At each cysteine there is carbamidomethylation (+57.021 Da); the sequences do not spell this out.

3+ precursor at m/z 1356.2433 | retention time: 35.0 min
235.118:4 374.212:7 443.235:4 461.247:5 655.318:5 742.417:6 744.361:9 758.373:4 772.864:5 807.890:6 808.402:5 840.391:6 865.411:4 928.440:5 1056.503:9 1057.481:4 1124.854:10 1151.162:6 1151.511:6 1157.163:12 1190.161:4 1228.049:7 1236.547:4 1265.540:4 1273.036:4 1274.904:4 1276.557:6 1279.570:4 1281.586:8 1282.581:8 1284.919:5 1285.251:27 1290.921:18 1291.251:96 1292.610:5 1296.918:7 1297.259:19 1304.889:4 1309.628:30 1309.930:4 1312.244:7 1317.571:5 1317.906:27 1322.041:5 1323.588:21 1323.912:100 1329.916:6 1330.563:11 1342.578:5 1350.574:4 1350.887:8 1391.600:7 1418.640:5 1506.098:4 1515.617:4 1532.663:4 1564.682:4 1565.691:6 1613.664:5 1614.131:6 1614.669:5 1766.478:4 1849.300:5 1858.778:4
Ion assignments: {"374.212": "y3 +AQR", "461.247": "y4 +S", "840.391": "y7 +S(+79.97)LV", "1515.617": "y13", "1613.664": "y29 2+", "744.361": "b8", "1309.628": "b13", "655.318": "b13 2+", "807.890": "b16 2+ +PHA", "1276.557": "b25 2+", "443.235": "y4-H2O", "742.417": "y7-H3PO4", "1532.663": "y14-H3PO4", "1322.041": "y24-H2O 2+", "1330.563": "y25-H3PO4 2+", "1564.682": "y29-H3PO4 2+", "1292.610": "b13-NH3", "1056.503": "b22-H3PO4 2+", "1323.588": "precursor-H3PO4 3+", "1350.574": "precursor-NH3 3+"}
Interpretation: TGGIGDSRPPSFHPHAGGGS(+79.97)QENLDNDTETDS(+79.97)LVSAQR (40%); or TGGIGDSRPPSFHPHAGGGS(+79.97)QENLDNDTETDSLVS(+79.97)AQR (20%); or TGGIGDSRPPSFHPHAGGGSQENLDNDT(+79.97)ETDS(+79.97)LVSAQR (10%); or TGGIGDSRPPSFHPHAGGGSQENLDNDTET(+79.97)DS(+79.97)LVSAQR (5%); or something else (25%)
The doubt is over which residue is modified.
Precursor neutral mass: 4065.708 Da

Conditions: Sample origin: Homo sapiens. Sample details: strain: HEK293T; material: cells, anti-FLAG immunoprecipitate (DVL3 gel band); genotype: FLAG-DVL3 overexpression; treatment: RIPK4 co-expression; extract: TiO2 phosphopeptide enrichment. The proteins underwent trypsin digestion. Instrument used: LTQ Orbitrap Elite. Fragmentation used: HCD.